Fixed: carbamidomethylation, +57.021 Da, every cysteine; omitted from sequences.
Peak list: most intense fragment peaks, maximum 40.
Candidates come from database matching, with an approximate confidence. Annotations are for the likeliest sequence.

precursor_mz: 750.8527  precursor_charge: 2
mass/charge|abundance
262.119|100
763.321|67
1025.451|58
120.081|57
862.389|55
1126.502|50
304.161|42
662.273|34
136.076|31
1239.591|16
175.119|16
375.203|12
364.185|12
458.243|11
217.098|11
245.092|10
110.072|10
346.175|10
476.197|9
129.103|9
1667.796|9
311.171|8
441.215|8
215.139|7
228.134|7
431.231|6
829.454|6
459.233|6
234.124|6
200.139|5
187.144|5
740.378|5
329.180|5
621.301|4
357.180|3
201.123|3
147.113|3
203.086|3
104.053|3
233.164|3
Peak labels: 175.119 = y1 | 304.161 = y2 | 662.273 = y6 | 763.321 = y7 | 862.389 = y8 | 1025.451 = y9 | 1126.502 = y10 | 1239.591 = y11 | 262.119 = b2 | 375.203 = b3 | 245.092 = b2-NH3 | 458.243 = b4-H2O | 621.301 = b5-H2O | 234.124 = a2 | 187.144 = LT-CO internal | 200.139 = NL-CO internal | 201.123 = VT internal | 215.139 = LT internal | 228.134 = NL internal | 311.171 = NLT-H2O internal | 329.180 = NLT internal | 346.175 = TYV-H2O internal | 364.185 = TYV internal | 120.081 = F immonium | 136.076 = Y immonium
Sequence: FNLTYVTGEGDER
ID confidence: 0.99
Mods: none | Molecular formula: C65H97N17O24 | Intensity explained: 87% | Residues whose order the peaks leave open: F1-N2, G8-D11

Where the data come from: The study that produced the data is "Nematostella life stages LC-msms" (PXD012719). Source organism: Nematostella vectensis. Cleavage enzyme: trypsin. Measured on Q Exactive. Peaks come from MaxQuant's processed lists, in which most multiply charged fragments are given as 1+.